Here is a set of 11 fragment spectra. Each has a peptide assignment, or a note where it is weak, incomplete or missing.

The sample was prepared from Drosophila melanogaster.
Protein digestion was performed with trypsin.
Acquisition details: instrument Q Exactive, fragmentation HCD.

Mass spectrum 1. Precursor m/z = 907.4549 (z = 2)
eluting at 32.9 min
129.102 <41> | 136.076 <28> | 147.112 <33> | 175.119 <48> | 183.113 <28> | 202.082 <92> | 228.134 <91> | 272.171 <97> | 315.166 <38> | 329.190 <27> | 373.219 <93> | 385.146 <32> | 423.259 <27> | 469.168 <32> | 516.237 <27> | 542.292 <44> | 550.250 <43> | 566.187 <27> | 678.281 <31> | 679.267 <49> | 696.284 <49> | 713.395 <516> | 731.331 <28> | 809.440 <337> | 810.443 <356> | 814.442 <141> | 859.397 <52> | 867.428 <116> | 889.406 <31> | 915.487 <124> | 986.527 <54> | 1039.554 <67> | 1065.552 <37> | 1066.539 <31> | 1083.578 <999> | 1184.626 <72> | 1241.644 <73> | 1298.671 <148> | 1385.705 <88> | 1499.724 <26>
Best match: LNSNSGGTPATTPGSVTPR
Conf.: 0.99
Modified residues: none | Protein match: CLIP-associating protein (chb, Q9NBD7) | Precursor neutral mass: 1812.895 Da
Fragment assignments:
175.119: y1
272.171: y2
373.219: y3
713.395: y7
814.442: y8
915.487: y9
986.527: y10
1083.578: y11
542.292: y11(2+)
1184.626: y12
1241.644: y13
1298.671: y14
1385.705: y15
228.134: b2
315.166: b3
516.237: b5
731.331: b8
202.082: internal NS

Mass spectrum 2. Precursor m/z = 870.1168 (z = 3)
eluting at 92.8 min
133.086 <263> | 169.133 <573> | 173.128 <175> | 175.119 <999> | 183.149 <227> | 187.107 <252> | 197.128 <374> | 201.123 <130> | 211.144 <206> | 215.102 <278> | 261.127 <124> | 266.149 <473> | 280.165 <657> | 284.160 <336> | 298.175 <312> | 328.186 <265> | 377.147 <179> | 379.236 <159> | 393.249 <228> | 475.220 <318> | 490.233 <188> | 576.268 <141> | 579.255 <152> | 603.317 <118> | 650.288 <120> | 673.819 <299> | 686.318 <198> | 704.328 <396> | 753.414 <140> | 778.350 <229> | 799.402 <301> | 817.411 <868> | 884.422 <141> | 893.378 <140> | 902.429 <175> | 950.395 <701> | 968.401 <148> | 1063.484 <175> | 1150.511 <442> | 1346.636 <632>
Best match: LPSYENLPWTAMAGSAGVRDTLTR selected as M+2
Conf.: 0.60
Also possible: something else - 0.40
Precursor neutral mass: 2607.329 Da (M+2 peak)
Fragment assignments:
175.119: y1
211.144: b2
298.175: b3
704.328: b6
817.411: b7
280.165: b3-18
686.318: b6-18
799.402: b7-18
183.149: a2

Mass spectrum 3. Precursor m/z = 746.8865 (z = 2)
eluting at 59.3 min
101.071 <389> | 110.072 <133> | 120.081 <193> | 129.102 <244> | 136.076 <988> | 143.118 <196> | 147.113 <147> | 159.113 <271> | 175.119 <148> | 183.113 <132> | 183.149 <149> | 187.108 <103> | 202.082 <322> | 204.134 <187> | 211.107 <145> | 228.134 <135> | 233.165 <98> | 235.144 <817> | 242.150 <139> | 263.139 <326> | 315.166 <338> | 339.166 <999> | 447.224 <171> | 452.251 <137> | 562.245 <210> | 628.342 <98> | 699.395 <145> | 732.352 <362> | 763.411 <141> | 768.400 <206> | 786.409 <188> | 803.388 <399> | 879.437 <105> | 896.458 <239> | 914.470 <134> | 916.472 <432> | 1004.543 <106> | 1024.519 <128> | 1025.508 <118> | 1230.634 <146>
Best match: YVSNILAGIDNEGK
Conf.: 0.99
Modified residues: none | Protein match: Proteasome subunit beta type-1 (Prosbeta6, P40304) | Precursor neutral mass: 1491.758 Da
Fragment assignments:
147.113: y1
204.134: y2
447.224: y4
562.245: y5
732.352: y7
803.388: y8
916.472: y9
1230.634: y12
263.139: b2
129.102: y1-18
187.108: y2-17
315.166: y3-18
235.144: a2
202.082: internal SN
228.134: internal NI
242.150: internal LAG
136.076: imm(Y)

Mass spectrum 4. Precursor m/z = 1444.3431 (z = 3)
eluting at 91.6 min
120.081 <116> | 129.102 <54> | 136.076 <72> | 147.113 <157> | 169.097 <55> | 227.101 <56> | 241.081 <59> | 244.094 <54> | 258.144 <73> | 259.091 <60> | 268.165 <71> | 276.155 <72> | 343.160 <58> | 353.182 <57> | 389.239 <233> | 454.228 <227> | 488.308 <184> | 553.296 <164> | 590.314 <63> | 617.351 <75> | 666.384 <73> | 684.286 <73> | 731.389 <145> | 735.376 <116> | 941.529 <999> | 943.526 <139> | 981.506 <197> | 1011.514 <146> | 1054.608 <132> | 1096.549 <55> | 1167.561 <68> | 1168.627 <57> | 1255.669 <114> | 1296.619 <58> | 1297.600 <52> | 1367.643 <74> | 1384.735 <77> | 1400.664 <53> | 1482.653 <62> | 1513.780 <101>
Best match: ILAGEHNFVDAEADDYEEEDLAELQEESNLPLNEVLEK selected as M+1
Conf.: 0.90
Modified residues: none | Protein match: Probable protein phosphatase CG10417 (CG10417, Q7K4Q5) | Precursor neutral mass: 4330.007 Da (M+1 peak)
Fragment assignments:
147.113: y1
276.155: y2
389.239: y3
488.308: y4
617.351: y5
731.389: y6
941.529: y8
1054.608: y9
1255.669: y11
1384.735: y12
1513.780: y13
735.376: b7
981.506: b9
1096.549: b10
1167.561: b11
1296.619: b12
1367.643: b13
129.102: y1-18
258.144: y2-18
241.081: internal EE-18
244.094: internal NE
259.091: internal EE
343.160: internal NEV
454.228: internal PLNE
553.296: internal PLNEV
666.384: internal PLNEVL
120.081: imm(F)
136.076: imm(Y)

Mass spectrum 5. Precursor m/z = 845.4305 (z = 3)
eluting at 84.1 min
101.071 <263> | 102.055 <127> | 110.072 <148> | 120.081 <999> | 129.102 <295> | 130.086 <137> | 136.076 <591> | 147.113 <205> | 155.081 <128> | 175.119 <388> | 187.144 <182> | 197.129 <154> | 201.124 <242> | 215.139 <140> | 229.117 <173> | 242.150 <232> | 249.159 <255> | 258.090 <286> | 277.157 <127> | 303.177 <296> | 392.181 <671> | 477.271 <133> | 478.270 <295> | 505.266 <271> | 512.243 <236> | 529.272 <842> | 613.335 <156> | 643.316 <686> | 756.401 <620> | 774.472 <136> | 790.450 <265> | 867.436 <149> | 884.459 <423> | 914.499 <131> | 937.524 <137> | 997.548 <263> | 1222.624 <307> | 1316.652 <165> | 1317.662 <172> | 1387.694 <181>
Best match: LYDIIEGETIAN(deam)GFLQLNPEQR
Conf.: 0.90
Modified residues: deamidation on N12 | Precursor neutral mass: 2533.270 Da
Fragment assignments:
175.119: y1
303.177: y2
529.272: y4
643.316: y5
756.401: y6
884.459: y7
997.548: y8
1316.652: y11
1387.694: y12
277.157: b2
392.181: b3
505.266: b4
512.243: y4-17
867.436: y7-17
249.159: a2
477.271: a4
187.144: internal TI-28
197.129: internal TI-18
201.124: internal DI-28
215.139: internal TI
229.117: internal DI
242.150: internal LQ
101.071: imm(Q)
102.055: imm(E)
120.081: imm(F)
136.076: imm(Y)
1317.662: y11 iso1

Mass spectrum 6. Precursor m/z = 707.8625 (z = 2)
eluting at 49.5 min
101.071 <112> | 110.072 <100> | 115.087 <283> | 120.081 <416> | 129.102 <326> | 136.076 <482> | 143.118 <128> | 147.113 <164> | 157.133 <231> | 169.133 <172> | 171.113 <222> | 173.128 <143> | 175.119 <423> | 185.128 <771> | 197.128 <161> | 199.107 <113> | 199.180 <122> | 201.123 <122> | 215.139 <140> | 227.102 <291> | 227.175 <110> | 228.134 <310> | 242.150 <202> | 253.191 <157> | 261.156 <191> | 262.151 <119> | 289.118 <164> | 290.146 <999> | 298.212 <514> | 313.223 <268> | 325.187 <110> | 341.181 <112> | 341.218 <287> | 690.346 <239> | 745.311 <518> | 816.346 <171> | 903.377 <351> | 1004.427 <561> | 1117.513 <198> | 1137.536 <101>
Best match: IALLTSAPENN(deam)DR
Conf.: 0.95
Modified residues: deamidation on N11 | Precursor neutral mass: 1413.710 Da
Fragment assignments:
175.119: y1
290.146: y2
745.311: y6
816.346: y7
903.377: y8
1004.427: y9
1117.513: y10
185.128: b2
298.212: b3
157.133: a2
197.128: internal LT-18
199.107: internal PE-28
199.180: internal LL-28
215.139: internal LT
227.102: internal PE
227.175: internal LL

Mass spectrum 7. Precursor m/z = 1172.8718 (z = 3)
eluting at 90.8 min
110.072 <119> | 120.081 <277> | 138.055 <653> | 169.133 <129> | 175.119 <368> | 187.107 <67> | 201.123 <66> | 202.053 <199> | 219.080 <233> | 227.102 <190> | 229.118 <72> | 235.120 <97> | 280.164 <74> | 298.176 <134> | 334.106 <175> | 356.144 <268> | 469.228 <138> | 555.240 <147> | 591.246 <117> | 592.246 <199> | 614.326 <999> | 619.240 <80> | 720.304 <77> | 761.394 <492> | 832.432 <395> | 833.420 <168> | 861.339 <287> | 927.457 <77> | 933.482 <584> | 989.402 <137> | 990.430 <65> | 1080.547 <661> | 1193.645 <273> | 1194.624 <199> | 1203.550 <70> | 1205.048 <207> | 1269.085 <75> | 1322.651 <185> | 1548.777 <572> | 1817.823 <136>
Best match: AM(ox)DN(deam)GLFTLGAPHNAGDGPDPEEIFTAFPINDR
Conf.: 0.90
Modified residues: oxidation on M2 and deamidation on N4 | Protein match: Protein FRG1 homolog (FRG1, Q9VWA8) | Precursor neutral mass: 3515.594 Da
Fragment assignments:
175.119: y1
614.326: y5
761.394: y6
832.432: y7
933.482: y8
1080.547: y9
1193.645: y10
1548.777: y13
1205.048: y22(2+)
1269.085: y24(2+)
219.080: b2
334.106: b3
619.240: b6
555.240: b6-64
591.246: a6
227.102: internal PE
235.120: internal PH
356.144: internal PEE
469.228: internal PEEI
592.246: internal PHNAGD
110.072: imm(H)
120.081: imm(F)

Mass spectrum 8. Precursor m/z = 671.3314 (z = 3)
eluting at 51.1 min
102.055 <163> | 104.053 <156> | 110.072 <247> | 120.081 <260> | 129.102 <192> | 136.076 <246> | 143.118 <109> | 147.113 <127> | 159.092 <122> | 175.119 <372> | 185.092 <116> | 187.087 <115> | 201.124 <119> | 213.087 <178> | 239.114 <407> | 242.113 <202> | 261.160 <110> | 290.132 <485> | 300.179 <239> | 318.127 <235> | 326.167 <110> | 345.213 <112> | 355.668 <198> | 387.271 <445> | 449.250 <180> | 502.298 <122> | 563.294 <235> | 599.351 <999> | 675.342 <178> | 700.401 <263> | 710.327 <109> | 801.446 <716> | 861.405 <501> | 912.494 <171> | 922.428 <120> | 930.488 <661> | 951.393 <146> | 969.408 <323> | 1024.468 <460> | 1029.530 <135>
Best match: HTPLNM(ox)SN(deam)GIETTPDLVR
Conf.: 0.98
Modified residues: oxidation on M6 and deamidation on N8 | Precursor neutral mass: 2010.972 Da
Fragment assignments:
175.119: y1
387.271: y3
502.298: y4
599.351: y5
300.179: y5(2+)
700.401: y6
801.446: y7
930.488: y8
239.114: b2
449.250: b4
563.294: b5
710.327: b6
355.668: b6(2+)
969.408: b9
951.393: b9-18
185.092: internal PD-28
213.087: internal PD
102.055: imm(E)
104.053: imm(M)
110.072: imm(H)

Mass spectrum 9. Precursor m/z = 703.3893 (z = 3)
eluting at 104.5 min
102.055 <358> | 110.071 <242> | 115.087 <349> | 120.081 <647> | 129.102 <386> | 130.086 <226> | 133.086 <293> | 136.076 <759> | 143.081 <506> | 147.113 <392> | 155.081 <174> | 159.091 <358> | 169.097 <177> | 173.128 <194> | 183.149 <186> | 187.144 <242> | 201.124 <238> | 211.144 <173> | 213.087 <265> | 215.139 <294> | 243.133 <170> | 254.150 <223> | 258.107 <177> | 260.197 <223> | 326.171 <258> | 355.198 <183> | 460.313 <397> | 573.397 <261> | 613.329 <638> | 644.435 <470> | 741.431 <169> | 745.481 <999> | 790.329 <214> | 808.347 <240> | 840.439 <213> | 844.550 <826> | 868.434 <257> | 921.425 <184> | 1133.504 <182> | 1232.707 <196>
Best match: AAAGEYSSAIETLVTAISLIK
Conf.: 0.99
Modified residues: none | Protein match: Cleavage and polyadenylation specificity factor subunit 6 (Cpsf6, Q9VSH4) | Precursor neutral mass: 2107.146 Da
Fragment assignments:
147.113: y1
260.197: y2
187.144: y3(2+)
460.313: y4
573.397: y5
644.435: y6
745.481: y7
844.550: y8
143.081: b2
808.347: b9
921.425: b10
129.102: y1-18
130.086: y1-17
790.329: b9-18
1133.504: b12-18
115.087: a2
173.128: internal VT-28
201.124: internal VT
215.139: internal TL
243.133: internal IE
258.107: internal AGE
102.055: imm(E)
136.076: imm(Y)

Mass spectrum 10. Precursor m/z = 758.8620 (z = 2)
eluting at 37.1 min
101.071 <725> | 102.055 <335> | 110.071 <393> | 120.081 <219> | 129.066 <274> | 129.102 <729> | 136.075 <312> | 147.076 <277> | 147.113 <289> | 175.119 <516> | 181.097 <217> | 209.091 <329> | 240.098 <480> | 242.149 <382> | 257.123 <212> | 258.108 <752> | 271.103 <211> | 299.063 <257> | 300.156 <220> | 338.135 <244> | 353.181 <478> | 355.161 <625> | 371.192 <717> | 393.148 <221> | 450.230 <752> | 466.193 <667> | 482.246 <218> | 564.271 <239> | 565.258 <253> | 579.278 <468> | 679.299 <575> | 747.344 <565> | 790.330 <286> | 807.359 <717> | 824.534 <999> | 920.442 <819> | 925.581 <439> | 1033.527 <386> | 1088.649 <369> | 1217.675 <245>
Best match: EPEQLLQNN(deam)STSR
Conf.: 0.85
Also possible: EPEQLLQN(deam)NSTSR - 0.10
The peaks do not settle the modification site.
Modified residues: deamidation on N9 | Precursor neutral mass: 1515.709 Da
Fragment assignments, assuming the first:
175.119: y1
450.230: y4
565.258: y5
679.299: y6
807.359: y7
920.442: y8
1033.527: y9
790.330: y7-17
209.091: b2-18
338.135: b3-18
466.193: b4-18
579.278: b5-18
102.055: a1
353.181: internal EQL-18
355.161: internal PEQ
371.192: internal EQL
101.071: imm(Q)

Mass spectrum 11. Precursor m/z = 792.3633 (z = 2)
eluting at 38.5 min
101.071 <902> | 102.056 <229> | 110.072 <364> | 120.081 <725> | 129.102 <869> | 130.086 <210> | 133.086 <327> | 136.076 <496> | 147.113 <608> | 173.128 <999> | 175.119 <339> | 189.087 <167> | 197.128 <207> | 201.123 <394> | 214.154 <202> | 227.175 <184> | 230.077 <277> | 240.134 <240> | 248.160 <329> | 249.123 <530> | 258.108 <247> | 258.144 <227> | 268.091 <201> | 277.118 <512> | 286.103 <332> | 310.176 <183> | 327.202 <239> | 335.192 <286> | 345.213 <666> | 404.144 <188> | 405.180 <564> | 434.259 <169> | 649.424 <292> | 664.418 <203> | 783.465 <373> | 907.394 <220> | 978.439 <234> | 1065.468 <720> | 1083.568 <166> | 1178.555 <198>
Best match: FEQISADNDEVTSK selected as M+1
Conf.: 0.98
Modified residues: none | Precursor neutral mass: 1582.712 Da (M+1 peak)
Fragment assignments:
147.113: y1
335.192: y3
434.259: y4
907.394: y8
978.439: y9
1065.468: y10
1178.555: y11
277.118: b2
405.180: b3
129.102: y1-18
130.086: y1-17
249.123: a2
101.071: imm(Q)
102.056: imm(E)
120.081: imm(F)